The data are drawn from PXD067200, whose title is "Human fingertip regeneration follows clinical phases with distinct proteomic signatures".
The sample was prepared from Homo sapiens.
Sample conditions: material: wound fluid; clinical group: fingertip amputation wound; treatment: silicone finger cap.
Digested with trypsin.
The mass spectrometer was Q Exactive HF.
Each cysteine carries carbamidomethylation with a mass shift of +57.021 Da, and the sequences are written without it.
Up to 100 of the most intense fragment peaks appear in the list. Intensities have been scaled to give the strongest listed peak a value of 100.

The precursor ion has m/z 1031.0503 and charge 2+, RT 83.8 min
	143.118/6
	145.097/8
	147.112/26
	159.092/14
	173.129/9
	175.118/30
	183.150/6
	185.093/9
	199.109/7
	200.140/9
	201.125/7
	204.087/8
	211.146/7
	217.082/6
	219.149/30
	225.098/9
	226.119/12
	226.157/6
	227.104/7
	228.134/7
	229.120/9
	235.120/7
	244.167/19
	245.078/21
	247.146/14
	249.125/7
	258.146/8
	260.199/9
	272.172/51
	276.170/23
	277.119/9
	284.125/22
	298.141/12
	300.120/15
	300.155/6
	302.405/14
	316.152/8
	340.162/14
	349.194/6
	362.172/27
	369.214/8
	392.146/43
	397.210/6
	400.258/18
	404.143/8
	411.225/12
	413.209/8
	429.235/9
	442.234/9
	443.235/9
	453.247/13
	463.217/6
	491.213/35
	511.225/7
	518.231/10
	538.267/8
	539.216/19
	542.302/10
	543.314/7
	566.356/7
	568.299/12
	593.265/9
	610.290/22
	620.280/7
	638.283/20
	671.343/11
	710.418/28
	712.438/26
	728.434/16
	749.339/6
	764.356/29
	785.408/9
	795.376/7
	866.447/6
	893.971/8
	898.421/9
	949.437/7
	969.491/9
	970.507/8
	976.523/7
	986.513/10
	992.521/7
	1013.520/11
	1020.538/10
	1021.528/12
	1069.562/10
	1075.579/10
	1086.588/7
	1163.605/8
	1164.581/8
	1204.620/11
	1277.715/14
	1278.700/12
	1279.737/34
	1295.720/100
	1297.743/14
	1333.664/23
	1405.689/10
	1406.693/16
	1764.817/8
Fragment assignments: y11+ (1295.72), int(FDE) (392.15), b4+ (491.21), a2+ (219.15), b3+ (362.17), y1+ (147.11), b11+ (1333.66), a5+ (610.29), b5+ (638.28), int(FDEF) (539.22), y6+ (728.43), b2+ (247.15), y11-H2O+ (1277.72), int(PLVEE) (568.30), y11-NH3+ (1278.70), b10+ (1204.62), y8+ (986.51), b9+ (1075.58), y2+ (260.20), y8-NH3+ (969.49), b8+ (976.52), b5-H2O+ (620.28), a4+ (463.22), b6-NH3+ (749.34)
Best match: VFDEFKPLVEEP[Oxidation]QNLIK [favoured]